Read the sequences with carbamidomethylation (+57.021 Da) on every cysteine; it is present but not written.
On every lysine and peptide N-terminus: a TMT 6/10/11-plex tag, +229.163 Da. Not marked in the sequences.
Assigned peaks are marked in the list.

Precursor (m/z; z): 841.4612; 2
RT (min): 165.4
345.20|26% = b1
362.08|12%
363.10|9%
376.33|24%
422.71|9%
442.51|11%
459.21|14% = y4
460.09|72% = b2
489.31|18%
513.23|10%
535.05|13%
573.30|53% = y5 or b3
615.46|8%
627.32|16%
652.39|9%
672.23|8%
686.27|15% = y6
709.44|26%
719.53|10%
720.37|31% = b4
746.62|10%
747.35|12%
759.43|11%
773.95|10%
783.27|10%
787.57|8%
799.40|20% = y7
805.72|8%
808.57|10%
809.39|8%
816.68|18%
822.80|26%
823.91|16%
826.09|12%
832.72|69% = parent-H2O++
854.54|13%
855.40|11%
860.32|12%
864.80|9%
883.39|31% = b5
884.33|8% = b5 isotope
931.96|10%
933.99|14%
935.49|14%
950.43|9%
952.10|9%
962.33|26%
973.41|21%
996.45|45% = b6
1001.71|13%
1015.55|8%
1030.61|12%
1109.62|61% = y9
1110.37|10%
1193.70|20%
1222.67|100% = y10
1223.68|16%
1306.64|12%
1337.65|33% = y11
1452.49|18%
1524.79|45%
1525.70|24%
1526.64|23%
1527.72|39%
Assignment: DDIFYILNGNIR
Estimated probability: 0.99
Close rivals: none
PTMs: only the fixed ones
Molecular formula: C74[13C]4H121N18[15N]O22
Cleavages seen: 7 of 11
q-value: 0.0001
Protein's organism: Homo sapiens

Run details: The sample was sourced from Homo sapiens. Cleavage enzyme: trypsin. Instrument used: Orbitrap Fusion. Fragmentation used: CID. Low-resolution MS/MS; allow 0.5 m/z on fragment masses.